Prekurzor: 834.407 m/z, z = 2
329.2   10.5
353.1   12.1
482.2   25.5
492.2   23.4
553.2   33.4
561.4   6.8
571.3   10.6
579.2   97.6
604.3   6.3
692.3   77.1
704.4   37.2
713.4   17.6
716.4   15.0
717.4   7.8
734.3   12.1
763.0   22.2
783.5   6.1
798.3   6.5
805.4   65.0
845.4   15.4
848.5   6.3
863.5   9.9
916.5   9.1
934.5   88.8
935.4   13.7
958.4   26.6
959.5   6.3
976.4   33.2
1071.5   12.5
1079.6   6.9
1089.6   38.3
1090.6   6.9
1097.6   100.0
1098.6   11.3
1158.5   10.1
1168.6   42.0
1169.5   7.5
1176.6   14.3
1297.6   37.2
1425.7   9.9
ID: EIQEAYEILSDETK
Chance of being right: 0.99
Lower-ranked matches: nothing close
Modified residues: none; Molecular formula: C72H114N16O29; Protein: Chaperone protein DnaJ (dnaJ, Q601X8); Protein positions: 54-67; Species: Mesomycoplasma hyopneumoniae; Measured neutral mass: 1666.799 Da; Stretches of unproven order: E1-I2, D11-K14
Assignments: {"b3-H2O": 353.1, "b4-H2O": 482.2, "y4": 492.2, "b5-H2O": 553.2, "y5-H2O": 561.4, "b5": 571.3, "y5": 579.2, "y6": 692.3, "y12-H2O²⁺": 704.4, "y12²⁺": 713.4, "b6-H2O": 716.4, "b6": 734.3, "y7": 805.4, "b7-H2O": 845.4, "b7": 863.5, "y8-H2O": 916.5, "y8": 934.5, "y8 M+1": 935.4, "b8-H2O": 958.4, "b8": 976.4, "b9-H2O": 1071.5, "y9-H2O": 1079.6, "b9": 1089.6, "b9 M+1": 1090.6, "y9": 1097.6, "y9 M+1": 1098.6, "b10-H2O": 1158.5, "y10": 1168.6, "y10 M+1": 1169.5, "b10": 1176.6, "y11": 1297.6, "y12": 1425.7}

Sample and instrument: Species listed for the study: Mesomycoplasma hyopneumoniae 232 and Mycoplasma feriruminatoris. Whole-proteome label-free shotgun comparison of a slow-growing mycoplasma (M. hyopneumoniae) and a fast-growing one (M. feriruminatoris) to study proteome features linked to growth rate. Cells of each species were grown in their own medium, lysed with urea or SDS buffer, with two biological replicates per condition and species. Sample conditions: strain: 232; material: cells; medium: Hayflick medium without glucose with 0.5% sodium pyruvate; time: 48 h growth. Digested with trypsin. The instrument was LTQ Orbitrap Velos, and the fragmentation method was CID. Fragments were measured at unit resolution, so match them within 0.5 m/z.